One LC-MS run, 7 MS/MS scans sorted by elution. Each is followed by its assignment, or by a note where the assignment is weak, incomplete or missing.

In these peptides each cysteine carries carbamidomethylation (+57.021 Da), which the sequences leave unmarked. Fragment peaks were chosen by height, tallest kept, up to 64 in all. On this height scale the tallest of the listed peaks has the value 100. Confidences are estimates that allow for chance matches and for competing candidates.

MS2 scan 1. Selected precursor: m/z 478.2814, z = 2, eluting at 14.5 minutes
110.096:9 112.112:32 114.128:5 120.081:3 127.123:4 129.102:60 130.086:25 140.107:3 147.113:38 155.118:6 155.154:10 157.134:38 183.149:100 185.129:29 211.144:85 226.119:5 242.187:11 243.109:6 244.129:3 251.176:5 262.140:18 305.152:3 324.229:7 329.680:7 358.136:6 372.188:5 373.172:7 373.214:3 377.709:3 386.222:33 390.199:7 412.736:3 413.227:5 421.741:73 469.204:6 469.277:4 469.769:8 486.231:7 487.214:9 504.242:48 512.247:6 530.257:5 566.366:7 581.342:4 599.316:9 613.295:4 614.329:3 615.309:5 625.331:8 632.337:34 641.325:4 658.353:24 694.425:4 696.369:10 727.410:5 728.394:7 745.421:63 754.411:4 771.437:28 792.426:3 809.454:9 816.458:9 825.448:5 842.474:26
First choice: (+26.02)-LALKNQDK [50%]
Precursor neutral mass: 954.548 Da
Ion assignments: 147.11: y1+ | 262.14: y2+ | 390.20: y3+ | 504.24: y4+ | 632.34: y5+ | 745.42: y6+ | 373.21: y6++ | 816.46: y7+ | 140.11: b1+ | 211.14: b2+ | 324.23: b3+ | 566.37: b5+ | 694.43: b6+ | 809.45: b7+ | 129.10: y1-H2O+ | 130.09: y1-NH3+ | 244.13: y2-H2O+ | 372.19: y3-H2O+ | 373.17: y3-NH3+ | 486.23: y4-H2O+ | 487.21: y4-NH3+ | 614.33: y5-H2O+ | 615.31: y5-NH3+ | 727.41: y6-H2O+ | 728.39: y6-NH3+ | 792.43: b7-NH3+ | 112.11: a1+ | 183.15: a2+ | 469.28: prec-H2O++ | 469.77: prec-NH3++ | 157.13: int AL-CO | 185.13: int AL | 242.19: int LK | 243.11: int NQ | 358.14: int NQD

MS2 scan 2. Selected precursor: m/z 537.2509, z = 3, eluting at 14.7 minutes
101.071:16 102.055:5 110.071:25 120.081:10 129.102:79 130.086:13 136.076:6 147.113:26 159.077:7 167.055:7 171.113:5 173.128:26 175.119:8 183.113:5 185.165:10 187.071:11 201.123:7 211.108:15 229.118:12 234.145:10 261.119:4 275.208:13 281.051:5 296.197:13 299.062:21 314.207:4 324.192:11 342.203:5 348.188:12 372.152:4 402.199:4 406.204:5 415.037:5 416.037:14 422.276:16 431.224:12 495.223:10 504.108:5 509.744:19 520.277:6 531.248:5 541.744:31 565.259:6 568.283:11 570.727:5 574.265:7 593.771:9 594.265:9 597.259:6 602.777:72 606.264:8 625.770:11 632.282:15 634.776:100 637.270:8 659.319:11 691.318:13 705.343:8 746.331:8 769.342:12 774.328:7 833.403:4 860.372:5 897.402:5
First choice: (+27.99)-LSIGEGQQHHM(+15.99)GGSK [70%]; else LS(+27.99)IGEGQQHHM(+15.99)GGSK [20%]
Too few site-determining ions to place the modification firmly.
Precursor neutral mass: 1608.731 Da
Ion assignments for the first candidate: 147.11: y1+ | 234.15: y2+ | 348.19: y4+ | 495.22: y5+ | 632.28: y6+ | 769.34: y7+ | 897.40: y8+ | 541.74: y10++ | 606.26: y11++ | 634.78: y12++ | 691.32: y13++ | 229.12: b2+ | 342.20: b3+ | 129.10: y1-H2O+ | 130.09: y1-NH3+ | 431.22: y5-CH4SO+ | 568.28: y6-CH4SO+ | 705.34: y7-CH4SO+ | 833.40: y8-CH4SO+ | 509.74: y10-CH4SO++ | 574.27: y11-CH4SO++ | 597.26: y11-H2O++ | 602.78: y12-CH4SO++ | 625.77: y12-H2O++ | 659.32: y13-CH4SO++ | 211.11: b2-H2O+ | 324.19: b3-H2O+ | 201.12: a2+ | 314.21: a3+ | 531.25: prec-H2O+++ | 159.08: int GE-CO | 171.11: int IG | 187.07: int GE | 372.15: int GEGQ | 101.07: imm. Q | 102.06: imm. E | 110.07: imm. H

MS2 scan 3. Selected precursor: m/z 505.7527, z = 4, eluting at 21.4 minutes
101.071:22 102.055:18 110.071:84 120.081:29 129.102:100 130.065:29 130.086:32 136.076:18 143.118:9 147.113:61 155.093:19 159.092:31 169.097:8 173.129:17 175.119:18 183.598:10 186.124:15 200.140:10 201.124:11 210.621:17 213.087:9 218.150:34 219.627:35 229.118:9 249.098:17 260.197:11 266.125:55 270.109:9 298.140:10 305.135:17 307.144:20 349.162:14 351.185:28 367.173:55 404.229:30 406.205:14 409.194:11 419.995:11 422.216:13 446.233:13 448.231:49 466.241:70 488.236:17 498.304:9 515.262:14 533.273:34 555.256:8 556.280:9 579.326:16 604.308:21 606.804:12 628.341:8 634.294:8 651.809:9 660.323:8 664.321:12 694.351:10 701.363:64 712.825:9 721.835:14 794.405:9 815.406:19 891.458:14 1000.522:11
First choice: HQTVLDNTE(-18.01)GKNPAEWAK [80%]; else HQTVLDNT(-18.01)EGKNPAEWAK [10%]
Too few site-determining ions to place the modification firmly.
Precursor neutral mass: 2018.982 Da
Ion assignments for the first candidate: 147.11: y1+ | 218.15: y2+ | 404.23: y3+ | 533.27: y4+ | 604.31: y5+ | 701.36: y6+ | 351.19: y6++ | 815.41: y7+ | 1000.52: y9+ | 556.28: y10++ | 606.80: y11++ | 266.13: b2+ | 367.17: b3+ | 466.24: b4+ | 579.33: b5+ | 694.35: b6+ | 660.32: b12++ | 129.10: y1-H2O+ | 130.09: y1-NH3+ | 200.14: y2-H2O+ | 201.12: y2-NH3+ | 515.26: y4-H2O+ | 712.83: y13-NH3++ | 249.10: b2-NH3+ | 349.16: b3-H2O+ | 448.23: b4-H2O+ | 651.81: b12-NH3++ | 169.10: int PA | 186.12: int GK | 213.09: int TE(-18.01) | 229.12: int LD | 270.11: int TE(-18.01)G | 298.14: int PAE | 555.26: int PAEWA | 101.07: imm. Q | 102.06: imm. E | 110.07: imm. H | 159.09: imm. W

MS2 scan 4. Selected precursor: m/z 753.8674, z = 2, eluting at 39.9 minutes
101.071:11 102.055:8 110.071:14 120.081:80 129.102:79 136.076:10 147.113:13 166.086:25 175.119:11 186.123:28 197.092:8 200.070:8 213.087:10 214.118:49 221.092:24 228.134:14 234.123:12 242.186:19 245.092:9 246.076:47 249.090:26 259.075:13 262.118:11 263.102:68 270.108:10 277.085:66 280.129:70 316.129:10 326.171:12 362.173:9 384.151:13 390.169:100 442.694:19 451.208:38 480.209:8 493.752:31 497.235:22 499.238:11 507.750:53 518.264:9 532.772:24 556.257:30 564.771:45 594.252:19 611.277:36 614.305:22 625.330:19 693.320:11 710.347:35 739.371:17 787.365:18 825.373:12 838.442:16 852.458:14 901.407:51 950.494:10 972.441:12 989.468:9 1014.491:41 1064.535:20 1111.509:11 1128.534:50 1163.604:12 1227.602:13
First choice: M(+15.99)ELKPGDNLNVNF [99%]
Precursor neutral mass: 1505.720 Da
Specificity: one end was not made by the enzyme
Ion assignments: 166.09: y1+ | 280.13: y2+ | 989.47: y9+ | 277.09: b2+ | 390.17: b3+ | 518.26: b4+ | 787.37: b7+ | 901.41: b8+ | 451.21: b8++ | 1014.49: b9+ | 507.75: b9++ | 1128.53: b10+ | 564.77: b10++ | 1227.60: b11+ | 614.31: b11++ | 262.12: y2-H2O+ | 263.10: y2-NH3+ | 972.44: y9-NH3+ | 213.09: b2-CH4SO+ | 259.08: b2-H2O+ | 326.17: b3-CH4SO+ | 442.69: b8-NH3++ | 950.49: b9-CH4SO+ | 499.24: b9-NH3++ | 1064.54: b10-CH4SO+ | 1111.51: b10-NH3+ | 556.26: b10-NH3++ | 1163.60: b11-CH4SO+ | 249.09: a2+ | 362.17: a3+ | 186.12: int NV-CO | 214.12: int NV | 228.13: int NL | 242.19: int LK | 270.11: int PGD | 384.15: int PGDN | 497.24: int PGDNL | 611.28: int PGDNLN | 102.06: imm. E | 120.08: imm. F

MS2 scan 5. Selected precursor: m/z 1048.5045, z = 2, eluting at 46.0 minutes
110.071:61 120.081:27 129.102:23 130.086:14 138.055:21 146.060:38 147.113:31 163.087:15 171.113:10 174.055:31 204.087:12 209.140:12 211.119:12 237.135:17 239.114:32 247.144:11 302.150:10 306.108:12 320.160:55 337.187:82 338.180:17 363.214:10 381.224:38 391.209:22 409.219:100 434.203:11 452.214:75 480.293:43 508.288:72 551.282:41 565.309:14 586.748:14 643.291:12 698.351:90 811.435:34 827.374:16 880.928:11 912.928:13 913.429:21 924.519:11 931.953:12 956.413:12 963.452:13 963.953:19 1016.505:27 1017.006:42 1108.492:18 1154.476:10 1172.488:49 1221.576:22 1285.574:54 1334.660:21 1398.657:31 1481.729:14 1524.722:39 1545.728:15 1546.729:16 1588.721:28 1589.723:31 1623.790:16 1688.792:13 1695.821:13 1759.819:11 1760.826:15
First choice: AVTHVGM(+15.99)DESEIIFVDW(+3.99)K [90%]
Precursor neutral mass: 2094.994 Da
Ion assignments: 147.11: y1+ | 337.19: y2+ | 452.21: y3+ | 551.28: y4+ | 698.35: y5+ | 811.44: y6+ | 924.52: y7+ | 1588.72: y13+ | 912.93: y15++ | 963.45: y16++ | 171.11: b2+ | 409.22: b4+ | 508.29: b5+ | 565.31: b6+ | 827.37: b8+ | 956.41: b9+ | 1172.49: b11+ | 586.75: b11++ | 1285.57: b12+ | 643.29: b12++ | 1398.66: b13+ | 1545.73: b14+ | 1759.82: b16+ | 129.10: y1-H2O+ | 130.09: y1-NH3+ | 320.16: y2-NH3+ | 434.20: y3-H2O+ | 1524.72: y13-CH4SO+ | 1623.79: y14-CH4SO+ | 880.93: y15-CH4SO++ | 391.21: b4-H2O+ | 1108.49: b11-CH4SO+ | 1154.48: b11-H2O+ | 1221.58: b12-CH4SO+ | 1334.66: b13-CH4SO+ | 1481.73: b14-CH4SO+ | 1695.82: b16-CH4SO+ | 381.22: a4+ | 480.29: a5+ | 1016.51: prec-CH4SO++ | 209.14: int HV-CO | 211.12: int TH-CO | 237.14: int HV | 239.11: int TH | 247.14: int FV | 306.11: int DW(+3.99) | 338.18: int VTH | 110.07: imm. H | 120.08: imm. F | 913.43: y15++ isotope | 963.95: y16++ isotope | 1017.01: prec-CH4SO++ isotope | 1546.73: b14+ isotope | 1589.72: y13+ isotope | 1760.83: b16+ isotope

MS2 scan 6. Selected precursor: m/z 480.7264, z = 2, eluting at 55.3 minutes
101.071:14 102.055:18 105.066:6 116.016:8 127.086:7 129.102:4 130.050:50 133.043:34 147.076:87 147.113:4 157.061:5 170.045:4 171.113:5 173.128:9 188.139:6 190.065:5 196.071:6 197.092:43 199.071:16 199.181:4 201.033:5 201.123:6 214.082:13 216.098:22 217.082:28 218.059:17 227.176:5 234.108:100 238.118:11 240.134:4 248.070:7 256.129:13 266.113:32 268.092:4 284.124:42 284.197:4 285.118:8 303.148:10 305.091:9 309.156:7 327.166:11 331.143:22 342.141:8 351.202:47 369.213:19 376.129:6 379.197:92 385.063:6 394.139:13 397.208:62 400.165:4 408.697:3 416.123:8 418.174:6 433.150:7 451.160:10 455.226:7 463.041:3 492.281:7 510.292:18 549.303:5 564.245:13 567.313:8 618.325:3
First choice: VN(-17.03)SILGCSQ [75%]
Precursor neutral mass: 959.438 Da
Ion assignments: 147.08: y1+ | 234.11: y2+ | 394.14: y3+ | 451.16: y4+ | 564.25: y5+ | 197.09: b2+ | 284.12: b3+ | 397.21: b4+ | 510.29: b5+ | 567.31: b6+ | 130.05: y1-NH3+ | 216.10: y2-H2O+ | 217.08: y2-NH3+ | 376.13: y3-H2O+ | 433.15: y4-H2O+ | 266.11: b3-H2O+ | 379.20: b4-H2O+ | 492.28: b5-H2O+ | 549.30: b6-H2O+ | 256.13: a3+ | 369.21: a4+ | 171.11: int LG | 173.13: int SI-CO | 190.07: int GC-CO | 199.18: int IL-CO | 201.12: int SI | 218.06: int GC | 227.18: int IL | 248.07: int CS | 284.20: int ILG | 305.09: int GCS | 331.14: int LGC | 418.17: int LGCS | 101.07: imm. Q | 133.04: imm. C(cam)

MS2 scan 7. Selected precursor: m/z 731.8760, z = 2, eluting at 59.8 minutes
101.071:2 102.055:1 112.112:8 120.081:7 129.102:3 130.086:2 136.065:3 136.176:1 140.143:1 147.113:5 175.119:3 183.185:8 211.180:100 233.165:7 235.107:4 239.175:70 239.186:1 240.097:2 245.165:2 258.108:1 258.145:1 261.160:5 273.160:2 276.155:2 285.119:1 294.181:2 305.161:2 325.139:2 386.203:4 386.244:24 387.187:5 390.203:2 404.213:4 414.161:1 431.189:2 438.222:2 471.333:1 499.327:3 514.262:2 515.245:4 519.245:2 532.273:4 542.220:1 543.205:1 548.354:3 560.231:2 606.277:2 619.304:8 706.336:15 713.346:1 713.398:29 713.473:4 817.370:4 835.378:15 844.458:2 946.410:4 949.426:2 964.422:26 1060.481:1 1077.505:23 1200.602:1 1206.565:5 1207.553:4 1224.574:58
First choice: (+26.02)-IVFLEESSQQEK [70%]
Precursor neutral mass: 1461.737 Da
Ion assignments: 147.11: y1+ | 276.16: y2+ | 404.21: y3+ | 532.27: y4+ | 619.30: y5+ | 706.34: y6+ | 835.38: y7+ | 964.42: y8+ | 1077.51: y9+ | 1224.57: y10+ | 239.18: b2+ | 386.24: b3+ | 499.33: b4+ | 129.10: y1-H2O+ | 130.09: y1-NH3+ | 258.15: y2-H2O+ | 386.20: y3-H2O+ | 387.19: y3-NH3+ | 514.26: y4-H2O+ | 515.25: y4-NH3+ | 817.37: y7-H2O+ | 946.41: y8-H2O+ | 1060.48: y9-NH3+ | 1206.57: y10-H2O+ | 1207.55: y10-NH3+ | 112.11: a1+ | 211.18: a2+ | 471.33: a4+ | 233.17: int FL-CO | 240.10: int QE-H2O | 258.11: int QE | 261.16: int FL | 390.20: int FLE | 431.19: int SSQQ | 519.25: int FLEE | 101.07: imm. Q | 102.06: imm. E | 120.08: imm. F

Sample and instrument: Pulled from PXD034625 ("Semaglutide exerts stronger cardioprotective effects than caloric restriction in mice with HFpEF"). Organism of origin: Mus musculus. Sample conditions: material: blood plasma. The peptides result from digestion with trypsin. Fragmentation was carried out by HCD.